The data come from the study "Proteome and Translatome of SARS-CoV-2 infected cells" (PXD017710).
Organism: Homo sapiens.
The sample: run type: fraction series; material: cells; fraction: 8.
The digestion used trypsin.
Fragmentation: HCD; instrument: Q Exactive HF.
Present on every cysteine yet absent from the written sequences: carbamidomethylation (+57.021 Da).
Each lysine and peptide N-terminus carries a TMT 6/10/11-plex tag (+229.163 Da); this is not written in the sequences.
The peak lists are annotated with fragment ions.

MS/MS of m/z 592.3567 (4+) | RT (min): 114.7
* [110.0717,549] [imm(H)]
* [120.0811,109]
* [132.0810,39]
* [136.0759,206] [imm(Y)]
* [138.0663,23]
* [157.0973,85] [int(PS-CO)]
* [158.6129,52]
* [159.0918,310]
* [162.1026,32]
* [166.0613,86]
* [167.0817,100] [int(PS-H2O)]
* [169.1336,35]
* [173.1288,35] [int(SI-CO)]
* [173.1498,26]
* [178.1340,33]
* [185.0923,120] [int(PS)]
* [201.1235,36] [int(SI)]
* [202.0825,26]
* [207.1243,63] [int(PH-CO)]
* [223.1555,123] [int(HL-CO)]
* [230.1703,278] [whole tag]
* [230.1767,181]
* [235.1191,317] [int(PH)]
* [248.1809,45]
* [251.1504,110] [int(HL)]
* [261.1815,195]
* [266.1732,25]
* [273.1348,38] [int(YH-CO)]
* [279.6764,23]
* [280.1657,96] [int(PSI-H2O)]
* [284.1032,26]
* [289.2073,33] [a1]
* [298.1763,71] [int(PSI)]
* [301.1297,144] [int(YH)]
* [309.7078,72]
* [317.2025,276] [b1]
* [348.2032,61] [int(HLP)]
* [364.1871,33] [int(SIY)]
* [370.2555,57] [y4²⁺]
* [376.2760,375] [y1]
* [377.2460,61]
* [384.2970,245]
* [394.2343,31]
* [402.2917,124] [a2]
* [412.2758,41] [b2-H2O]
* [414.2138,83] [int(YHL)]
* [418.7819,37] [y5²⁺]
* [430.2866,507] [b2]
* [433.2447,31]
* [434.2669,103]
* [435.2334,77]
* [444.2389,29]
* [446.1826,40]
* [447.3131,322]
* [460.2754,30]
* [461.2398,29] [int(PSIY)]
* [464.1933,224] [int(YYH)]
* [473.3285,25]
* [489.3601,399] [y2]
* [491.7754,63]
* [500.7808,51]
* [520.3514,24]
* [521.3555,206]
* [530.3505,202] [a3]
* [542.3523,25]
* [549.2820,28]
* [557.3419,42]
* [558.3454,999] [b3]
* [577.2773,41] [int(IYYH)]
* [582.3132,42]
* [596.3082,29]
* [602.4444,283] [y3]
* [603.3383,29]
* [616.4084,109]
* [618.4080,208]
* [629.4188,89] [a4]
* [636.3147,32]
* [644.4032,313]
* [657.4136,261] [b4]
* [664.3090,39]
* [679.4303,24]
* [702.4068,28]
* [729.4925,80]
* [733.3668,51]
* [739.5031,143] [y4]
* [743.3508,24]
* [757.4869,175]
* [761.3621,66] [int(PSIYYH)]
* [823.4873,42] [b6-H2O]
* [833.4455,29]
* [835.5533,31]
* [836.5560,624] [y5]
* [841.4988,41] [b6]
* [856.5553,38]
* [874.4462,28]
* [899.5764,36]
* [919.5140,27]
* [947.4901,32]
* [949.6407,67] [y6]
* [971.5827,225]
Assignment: SLQVPSIYYHLPHLLK
Confidence: high, 99%
Elemental formula: C108[13C]8H182N24[15N]2O26 | Intensity explained: 63% | Backbone bonds with an ion: 11 of 15 | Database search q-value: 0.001 | Protein match: Alpha-1,3-mannosyl-glycoprotein 4-beta-N-acetylglucosaminyltransferase A (MGAT4A, Q9UM21) | Residues the ladder does not order: P5-S6, I7-H10